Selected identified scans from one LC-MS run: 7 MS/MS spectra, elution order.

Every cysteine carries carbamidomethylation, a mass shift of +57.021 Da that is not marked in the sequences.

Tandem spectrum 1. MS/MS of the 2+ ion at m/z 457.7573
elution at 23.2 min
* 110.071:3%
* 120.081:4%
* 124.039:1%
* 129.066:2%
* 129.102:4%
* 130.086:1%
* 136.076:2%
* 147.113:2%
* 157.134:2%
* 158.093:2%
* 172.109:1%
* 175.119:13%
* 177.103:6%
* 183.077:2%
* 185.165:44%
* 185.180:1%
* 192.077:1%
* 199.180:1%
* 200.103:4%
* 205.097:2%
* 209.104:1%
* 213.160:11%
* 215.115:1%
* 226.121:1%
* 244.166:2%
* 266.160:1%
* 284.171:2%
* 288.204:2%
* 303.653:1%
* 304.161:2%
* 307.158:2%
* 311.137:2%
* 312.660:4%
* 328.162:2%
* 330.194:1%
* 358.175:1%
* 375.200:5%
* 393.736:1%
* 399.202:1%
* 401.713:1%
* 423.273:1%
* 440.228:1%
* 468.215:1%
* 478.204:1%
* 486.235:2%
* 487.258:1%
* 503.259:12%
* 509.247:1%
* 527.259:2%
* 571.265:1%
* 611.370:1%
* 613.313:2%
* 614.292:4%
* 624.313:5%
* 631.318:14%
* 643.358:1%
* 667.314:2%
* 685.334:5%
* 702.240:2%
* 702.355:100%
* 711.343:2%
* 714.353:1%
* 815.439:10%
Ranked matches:
1. VIAQQAER - 99%
Modifications: none; Error: +2.1 ppm; Order taken from the database: none
Assigned peaks: 702.355 is y6, 185.165 is a2, 631.318 is y5, 175.119 is y1, 503.259 is y4, 213.160 is b2, 815.439 is y7, 685.334 is y6-NH3, 375.200 is y3, 614.292 is y5-NH3, 200.103 is int. AQ, 328.162 is int. AQQ, 486.235 is y4-NH3, 307.158 is y5-H2O²⁺, 158.093 is y1-NH3, 613.313 is y5-H2O, 304.161 is y2, 172.109 is int. AQ-CO, 358.175 is y3-NH3
Probably co-isolated: GFSPGADHK [z=2] - 147.113 is y1, 205.097 is b2, 284.171 is y2, 399.202 is y3, 527.259 is y5, 624.313 is y6, 711.343 is y7

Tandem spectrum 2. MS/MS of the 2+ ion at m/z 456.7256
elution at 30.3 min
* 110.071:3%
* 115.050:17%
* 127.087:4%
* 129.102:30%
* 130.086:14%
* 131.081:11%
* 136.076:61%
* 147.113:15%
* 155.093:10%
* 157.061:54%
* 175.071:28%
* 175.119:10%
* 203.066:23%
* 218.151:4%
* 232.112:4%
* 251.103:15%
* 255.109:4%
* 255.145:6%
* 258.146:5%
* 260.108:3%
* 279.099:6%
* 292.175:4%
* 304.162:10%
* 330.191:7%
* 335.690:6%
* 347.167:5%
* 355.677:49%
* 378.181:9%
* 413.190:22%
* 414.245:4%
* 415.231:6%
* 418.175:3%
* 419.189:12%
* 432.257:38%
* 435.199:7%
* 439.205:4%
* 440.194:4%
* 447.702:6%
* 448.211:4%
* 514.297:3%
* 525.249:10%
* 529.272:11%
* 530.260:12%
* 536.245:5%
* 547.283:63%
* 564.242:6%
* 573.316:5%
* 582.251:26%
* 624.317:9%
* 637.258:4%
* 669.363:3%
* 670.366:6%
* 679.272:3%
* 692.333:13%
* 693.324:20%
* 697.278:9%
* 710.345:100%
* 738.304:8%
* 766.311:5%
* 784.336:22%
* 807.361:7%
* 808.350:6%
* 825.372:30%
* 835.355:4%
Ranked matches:
1. KCVFCAK - 90%
Modifications: only the fixed ones; Error: +1.0 ppm; Order taken from the database: K1-C2
Assigned peaks: 129.102 is y1-H2O, 147.113 is y1, 130.086 is y1-NH3, 525.249 is y4, 624.317 is y5, 378.181 is y3, 218.151 is y2, 448.211 is precursor-NH3²⁺

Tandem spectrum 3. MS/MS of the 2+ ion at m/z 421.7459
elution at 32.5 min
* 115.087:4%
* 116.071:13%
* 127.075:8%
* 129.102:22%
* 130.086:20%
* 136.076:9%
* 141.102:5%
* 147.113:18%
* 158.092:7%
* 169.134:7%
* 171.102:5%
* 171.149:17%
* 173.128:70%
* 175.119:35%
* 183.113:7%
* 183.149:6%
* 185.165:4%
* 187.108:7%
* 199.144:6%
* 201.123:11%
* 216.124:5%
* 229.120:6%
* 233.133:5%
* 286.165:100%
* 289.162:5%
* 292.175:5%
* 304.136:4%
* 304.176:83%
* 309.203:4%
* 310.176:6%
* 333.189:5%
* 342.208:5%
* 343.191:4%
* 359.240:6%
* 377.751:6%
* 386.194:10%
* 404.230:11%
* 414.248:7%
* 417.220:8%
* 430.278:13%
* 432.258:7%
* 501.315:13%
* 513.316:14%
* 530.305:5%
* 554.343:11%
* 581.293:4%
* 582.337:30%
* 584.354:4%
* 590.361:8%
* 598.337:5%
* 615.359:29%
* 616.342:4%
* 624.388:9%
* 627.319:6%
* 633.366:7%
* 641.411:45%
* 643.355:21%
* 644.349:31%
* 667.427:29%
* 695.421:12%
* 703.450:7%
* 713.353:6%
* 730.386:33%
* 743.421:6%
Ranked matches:
1. VVNLQGGR - 90%
Modifications: none; Error: +0.3 ppm; Order taken from the database: none
Assigned peaks: 175.119 is y1, 644.349 is y6, 171.149 is a2, 417.220 is y4, 158.092 is y1-NH3, 743.421 is y7, 627.319 is y6-NH3, 199.144 is b2, 530.305 is y5, 289.162 is y3

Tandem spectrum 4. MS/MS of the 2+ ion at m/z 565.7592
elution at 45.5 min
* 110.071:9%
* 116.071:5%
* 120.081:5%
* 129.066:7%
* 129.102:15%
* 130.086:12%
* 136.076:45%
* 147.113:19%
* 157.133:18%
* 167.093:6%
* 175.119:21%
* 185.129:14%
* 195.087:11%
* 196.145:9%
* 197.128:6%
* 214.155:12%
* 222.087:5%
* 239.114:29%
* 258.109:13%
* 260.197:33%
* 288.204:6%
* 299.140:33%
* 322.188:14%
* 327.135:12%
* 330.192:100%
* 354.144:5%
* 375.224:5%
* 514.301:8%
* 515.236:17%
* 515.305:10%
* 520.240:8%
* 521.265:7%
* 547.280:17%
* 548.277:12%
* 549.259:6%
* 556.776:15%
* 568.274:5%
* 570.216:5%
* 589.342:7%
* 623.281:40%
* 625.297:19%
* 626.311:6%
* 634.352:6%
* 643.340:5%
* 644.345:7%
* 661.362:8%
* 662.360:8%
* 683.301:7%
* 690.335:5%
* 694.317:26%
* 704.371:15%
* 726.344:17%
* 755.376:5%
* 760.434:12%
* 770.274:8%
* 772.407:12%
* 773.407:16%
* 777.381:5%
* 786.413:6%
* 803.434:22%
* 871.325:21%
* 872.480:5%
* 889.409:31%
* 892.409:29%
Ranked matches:
1. THDDTWDIK - 99%
Modifications: none; Error: -0.1 ppm; Order taken from the database: D4-T5
Assigned peaks: 260.197 is y2, 239.114 is b2, 892.409 is y7, 871.325 is b7, 147.113 is y1, 515.236 is y8²⁺, 129.102 is y1-H2O, 130.086 is y1-NH3, 110.071 is Imm-H, 644.345 is y5-H2O, 375.224 is y3, 570.216 is b5, 777.381 is y6, 354.144 is b3

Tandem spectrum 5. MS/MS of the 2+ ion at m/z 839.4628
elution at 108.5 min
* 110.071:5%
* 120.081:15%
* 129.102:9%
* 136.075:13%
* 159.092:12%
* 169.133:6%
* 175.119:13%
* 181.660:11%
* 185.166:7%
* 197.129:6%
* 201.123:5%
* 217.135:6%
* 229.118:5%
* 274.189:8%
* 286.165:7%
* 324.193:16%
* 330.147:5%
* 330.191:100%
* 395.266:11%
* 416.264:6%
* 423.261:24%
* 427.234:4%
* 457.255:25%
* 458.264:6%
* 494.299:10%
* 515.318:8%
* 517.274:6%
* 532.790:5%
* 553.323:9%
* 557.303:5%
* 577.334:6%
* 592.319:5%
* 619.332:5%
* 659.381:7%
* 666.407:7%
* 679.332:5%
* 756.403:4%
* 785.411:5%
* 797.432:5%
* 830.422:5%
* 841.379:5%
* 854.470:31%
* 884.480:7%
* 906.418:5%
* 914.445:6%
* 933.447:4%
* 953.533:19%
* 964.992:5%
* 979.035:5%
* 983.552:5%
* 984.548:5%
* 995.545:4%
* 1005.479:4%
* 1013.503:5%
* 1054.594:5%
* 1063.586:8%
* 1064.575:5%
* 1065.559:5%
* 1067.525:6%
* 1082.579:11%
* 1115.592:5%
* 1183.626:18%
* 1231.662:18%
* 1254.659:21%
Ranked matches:
1. ADVAGPLAVVLDAPDVR - 90%
Modifications: none; Error: +0.8 ppm; Order taken from the database: A1-L7, L11-D12, A13-D15
Assigned peaks: 175.119 is y1, 274.189 is y2, 884.480 is y8, 984.548 is y9 iso1, 557.303 is y5, 785.411 is y7, 983.552 is y9, 1054.594 is y10

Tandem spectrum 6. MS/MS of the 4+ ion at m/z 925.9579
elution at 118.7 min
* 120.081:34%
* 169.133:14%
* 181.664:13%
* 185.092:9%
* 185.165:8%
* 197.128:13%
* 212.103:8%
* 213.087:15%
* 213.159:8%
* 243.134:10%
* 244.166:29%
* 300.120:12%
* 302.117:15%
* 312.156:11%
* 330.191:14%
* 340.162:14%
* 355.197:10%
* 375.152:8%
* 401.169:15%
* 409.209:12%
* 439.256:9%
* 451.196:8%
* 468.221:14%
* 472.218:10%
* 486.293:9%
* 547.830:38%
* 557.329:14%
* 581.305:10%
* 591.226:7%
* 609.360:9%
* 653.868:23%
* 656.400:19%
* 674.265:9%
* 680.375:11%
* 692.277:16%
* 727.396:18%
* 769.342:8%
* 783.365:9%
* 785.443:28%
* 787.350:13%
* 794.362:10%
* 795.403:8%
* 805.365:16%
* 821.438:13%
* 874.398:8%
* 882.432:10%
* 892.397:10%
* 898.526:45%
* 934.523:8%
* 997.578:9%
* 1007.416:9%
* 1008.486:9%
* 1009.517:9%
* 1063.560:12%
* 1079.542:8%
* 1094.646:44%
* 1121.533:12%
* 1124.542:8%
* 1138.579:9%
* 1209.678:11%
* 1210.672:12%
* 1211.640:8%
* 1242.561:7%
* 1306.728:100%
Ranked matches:
1. DTTTGDTLSDPNQQIVLESMTFPDPVIEVAIEPK - 90%
Modifications: none; Error: -1.4 ppm; Order taken from the database: D1-D6, P11-T21, P25-V26, I31-E32, P33-K34
Assigned peaks: 1306.728 is y12, 898.526 is y8, 1094.646 is y10, 547.830 is y10²⁺, 120.081 is Imm-F, 244.166 is y2, 785.443 is y7, 653.868 is y12²⁺, 656.400 is y6, 727.396 is y13²⁺, 692.277 is b7, 805.365 is b8, 401.169 is b4-H2O, 213.087 is int. DP, 468.221 is int. PNQQ, 557.329 is y5, 169.133 is int. PV-CO, 340.162 is int. PNQ, 787.350 is b8-H2O, 197.128 is int. PV, 409.209 is int. PDPV, 300.120 is b3-H2O, 1210.672 is y11 iso1, 680.375 is int. PNQQIV, 1209.678 is y11, 312.156 is int. DPV, 243.134 is int. LE, 355.197 is y3-H2O, 892.397 is b9, 581.305 is int. PNQQI, 185.092 is int. DP-CO, 1007.416 is b10, 439.256 is int. PVIE, 609.360 is int. PVIEVA, 674.265 is b7-H2O, 486.293 is y4, 185.165 is int. IV-CO, 213.159 is int. IV, 375.152 is int. TTGD, 212.103 is int. PN, 591.226 is b6

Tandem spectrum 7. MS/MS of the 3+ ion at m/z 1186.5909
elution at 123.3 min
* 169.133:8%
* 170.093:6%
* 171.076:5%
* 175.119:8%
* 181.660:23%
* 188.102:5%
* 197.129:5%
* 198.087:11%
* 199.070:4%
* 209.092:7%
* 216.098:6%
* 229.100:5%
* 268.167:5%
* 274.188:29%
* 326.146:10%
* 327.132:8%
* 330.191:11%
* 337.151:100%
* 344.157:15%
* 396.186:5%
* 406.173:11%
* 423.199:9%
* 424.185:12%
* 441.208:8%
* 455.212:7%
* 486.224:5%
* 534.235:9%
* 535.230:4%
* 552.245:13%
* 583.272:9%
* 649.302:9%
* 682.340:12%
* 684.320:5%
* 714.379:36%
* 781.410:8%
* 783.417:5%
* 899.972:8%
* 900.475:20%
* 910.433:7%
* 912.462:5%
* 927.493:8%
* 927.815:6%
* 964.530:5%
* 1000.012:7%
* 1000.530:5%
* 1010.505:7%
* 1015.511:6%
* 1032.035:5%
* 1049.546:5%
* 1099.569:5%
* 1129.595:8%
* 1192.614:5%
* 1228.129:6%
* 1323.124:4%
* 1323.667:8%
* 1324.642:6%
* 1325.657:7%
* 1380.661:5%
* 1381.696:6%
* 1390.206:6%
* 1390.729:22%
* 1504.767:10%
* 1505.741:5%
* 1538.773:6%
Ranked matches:
1. [-17.0265]-QPQSQPMPVEEQVVSIFLGTGGHLDSVPVEDVR - 90%
Modifications: cyclisation to pyroglutamate on the N-terminus; Error: +0.0 ppm; Order taken from the database: Q1-P2, M7-L24, S26-V27, P28-D31
Assigned peaks: 337.151 is b3, 714.379 is y6, 274.188 is y2, 900.475 is y8, 344.157 is int. QSQ, 552.245 is b5, 424.185 is b4, 682.340 is int. PVEEQV, 406.173 is b4-H2O, 198.087 is int. QS-H2O, 326.146 is int. QSQ-H2O, 649.302 is b6, 583.272 is int. PVEEQ, 423.199 is int. GHLD, 534.235 is b5-H2O, 169.133 is int. PV-CO, 441.208 is int. PQSQ, 175.119 is y1, 209.092 is b2, 455.212 is int. PVEE, 216.098 is int. QS, 1015.511 is y9, 229.100 is int. PM, 396.186 is a4, 197.129 is int. PV, 188.102 is int. QS-CO

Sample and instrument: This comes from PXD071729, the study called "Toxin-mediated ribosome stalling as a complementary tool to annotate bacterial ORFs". The material is from Mycobacterium tuberculosis H37Rv. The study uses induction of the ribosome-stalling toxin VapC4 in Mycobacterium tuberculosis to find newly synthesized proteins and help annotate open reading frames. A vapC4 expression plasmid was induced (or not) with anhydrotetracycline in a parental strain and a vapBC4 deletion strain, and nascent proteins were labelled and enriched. Peptides were produced with trypsin as the protease. Instrument for these spectra: Orbitrap Eclipse.